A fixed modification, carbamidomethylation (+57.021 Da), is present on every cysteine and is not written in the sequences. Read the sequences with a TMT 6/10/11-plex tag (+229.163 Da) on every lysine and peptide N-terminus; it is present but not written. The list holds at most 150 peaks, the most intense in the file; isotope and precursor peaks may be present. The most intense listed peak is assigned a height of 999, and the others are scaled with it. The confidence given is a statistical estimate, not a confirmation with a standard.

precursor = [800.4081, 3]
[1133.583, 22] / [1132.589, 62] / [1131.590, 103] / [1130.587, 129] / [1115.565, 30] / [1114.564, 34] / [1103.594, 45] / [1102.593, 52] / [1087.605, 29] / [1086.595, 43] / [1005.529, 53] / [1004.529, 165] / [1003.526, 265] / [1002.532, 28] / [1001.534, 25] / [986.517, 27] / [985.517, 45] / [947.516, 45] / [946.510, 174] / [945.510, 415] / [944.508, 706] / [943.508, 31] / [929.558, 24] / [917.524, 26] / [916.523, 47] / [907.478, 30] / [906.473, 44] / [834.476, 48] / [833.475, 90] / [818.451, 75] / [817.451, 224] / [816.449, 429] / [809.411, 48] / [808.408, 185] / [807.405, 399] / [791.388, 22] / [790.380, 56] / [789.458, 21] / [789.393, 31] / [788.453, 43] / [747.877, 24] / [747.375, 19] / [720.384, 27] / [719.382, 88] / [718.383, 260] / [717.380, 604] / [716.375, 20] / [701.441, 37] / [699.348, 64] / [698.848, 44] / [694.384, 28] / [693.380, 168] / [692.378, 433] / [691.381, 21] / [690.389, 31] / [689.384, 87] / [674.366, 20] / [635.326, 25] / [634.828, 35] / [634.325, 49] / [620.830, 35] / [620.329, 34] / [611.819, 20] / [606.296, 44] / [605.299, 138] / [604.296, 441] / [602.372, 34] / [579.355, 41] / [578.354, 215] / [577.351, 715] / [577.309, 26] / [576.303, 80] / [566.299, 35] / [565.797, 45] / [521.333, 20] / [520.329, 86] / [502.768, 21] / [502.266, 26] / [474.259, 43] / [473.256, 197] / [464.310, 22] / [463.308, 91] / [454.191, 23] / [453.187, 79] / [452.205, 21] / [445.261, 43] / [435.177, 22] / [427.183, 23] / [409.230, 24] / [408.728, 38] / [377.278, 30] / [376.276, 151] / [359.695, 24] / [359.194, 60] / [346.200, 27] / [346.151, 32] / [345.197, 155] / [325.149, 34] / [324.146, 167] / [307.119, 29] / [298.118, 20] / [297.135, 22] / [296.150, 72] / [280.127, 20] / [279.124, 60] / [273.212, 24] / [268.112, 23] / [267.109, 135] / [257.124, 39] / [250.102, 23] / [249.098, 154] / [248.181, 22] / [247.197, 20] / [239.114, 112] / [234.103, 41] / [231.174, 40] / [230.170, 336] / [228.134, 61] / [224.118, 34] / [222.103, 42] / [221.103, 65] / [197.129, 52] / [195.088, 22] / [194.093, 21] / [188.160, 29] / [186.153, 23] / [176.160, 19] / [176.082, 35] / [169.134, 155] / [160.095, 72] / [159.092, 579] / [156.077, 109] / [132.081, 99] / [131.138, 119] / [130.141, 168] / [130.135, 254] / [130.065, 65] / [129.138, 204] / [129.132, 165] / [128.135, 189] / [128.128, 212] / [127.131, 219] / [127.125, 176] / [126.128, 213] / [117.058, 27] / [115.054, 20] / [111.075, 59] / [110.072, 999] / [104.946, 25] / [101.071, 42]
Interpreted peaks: 376.276 y1, 463.308 y2, 520.329 y3, 577.351 y4, 692.378 y5, 807.405 y6, 906.473 y7, 1003.526 y8, 502.266 y8 2+, 345.197 b1, 473.256 b2, 604.296 b3, 717.380 b4, 816.449 b5, 944.508 b6, 1130.587 b7, 634.325 b8 2+, 698.848 b9 2+, 747.375 b10 2+, 674.366 y5-H2O, 789.393 y6-H2O, 790.380 y6-NH3, 985.517 y8-H2O, 1114.564 y9-H2O, 445.261 a2, 576.303 a3, 689.384 a4, 788.453 a5, 1102.593 a7, 169.134 internal PV-CO, 197.129 internal PV, 228.134 internal VQ, 239.114 internal HE-CO, 249.098 internal HE-H2O, 267.109 internal HE, 296.150 internal WH-CO, 324.146 internal WH, 427.183 internal PVN[Deamidated]D, 435.177 internal WHE-H2O, 452.205 internal QWH, 453.187 internal WHE, 101.071 imm. Q, 110.072 imm. H, 159.092 imm. W, 230.170 whole tag, 126.128 tag reporter, 127.125 tag reporter, 127.131 tag reporter, 128.128 tag reporter, 128.135 tag reporter, 129.132 tag reporter, 129.138 tag reporter, 130.135 tag reporter, 130.141 tag reporter, 131.138 tag reporter, 111.075 imm. H isotope, 160.095 imm. W isotope, 231.174 whole tag isotope, 250.102 internal HE-H2O isotope, 268.112 internal HE isotope, 325.149 internal WH isotope, 346.200 b1 isotope, 377.278 y1 isotope, 454.191 internal WHE isotope, 464.310 y2 isotope, 474.259 b2 isotope, 502.768 y8 2+ isotope, 521.333 y3 isotope, 577.309 a3 isotope, 578.354 y4 isotope, 579.355 y4 2nd isotope, 605.299 b3 isotope, 634.828 b8 2+ isotope, 635.326 b8 2+ 2nd isotope, 690.389 a4 isotope, 693.380 y5 isotope, 694.384 y5 2nd isotope, 699.348 b9 2+ isotope, 718.383 b4 isotope, 719.382 b4 2nd isotope, 720.384 b4 3rd isotope, 747.877 b10 2+ isotope, 789.458 a5 isotope, 791.388 y6-NH3 isotope, 808.408 y6 isotope, 809.411 y6 2nd isotope, 817.451 b5 isotope, 818.451 b5 2nd isotope, 907.478 y7 isotope, 945.510 b6 isotope, 946.510 b6 2nd isotope, 947.516 b6 3rd isotope, 986.517 y8-H2O isotope, 1004.529 y8 isotope, 1005.529 y8 2nd isotope, 1103.594 a7 isotope, 1115.565 y9-H2O isotope, 1131.590 b7 isotope, 1132.589 b7 2nd isotope, 1133.583 b7 3rd isotope
Potential peptides:
- DQMLVQWHEPVN[Deamidated]DGGSK, probability 99%
Molecular formula: C99[13C]8H165N25[15N]2O33S
Theoretical neutral mass: 2398.1993 Da
Mass error: +1.3 ppm
Cleavages seen: 16 of 16
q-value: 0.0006
Source protein: Titin (Ttn, A2ASS6)
Precursor neutral mass: 2398.202 Da
Residues whose order the peaks leave open: none

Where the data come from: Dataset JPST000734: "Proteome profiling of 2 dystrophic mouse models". Source organism: Mus musculus. Sample conditions: strain: C57BL/6 background; material: tibialis anterior muscle; health: mixed: healthy and Duchenne muscular dystrophy models; time: 80 weeks of age; multiplexed genotypes: wild type, mdx, mdx52 (3 mice each); fraction: IEF fraction 19. Protease used: trypsin. Setup: Q Exactive, HCD.